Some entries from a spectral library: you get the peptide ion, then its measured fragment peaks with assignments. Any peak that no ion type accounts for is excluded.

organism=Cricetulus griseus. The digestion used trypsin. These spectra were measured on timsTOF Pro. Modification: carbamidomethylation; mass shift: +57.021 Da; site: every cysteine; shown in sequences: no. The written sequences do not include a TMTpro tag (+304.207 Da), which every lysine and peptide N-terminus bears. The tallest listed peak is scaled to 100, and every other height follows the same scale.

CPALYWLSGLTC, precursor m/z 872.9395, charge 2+
136.0770 51% Imm-Y
159.0930 100% Imm-W
179.0490 44% y1
280.0960 7% y2
465.2440 13% b1
633.3320 18% b3
746.4160 56% b4
909.4790 82% b5
1095.5590 37% b6
1208.6400 15% b7
Probability: 0.99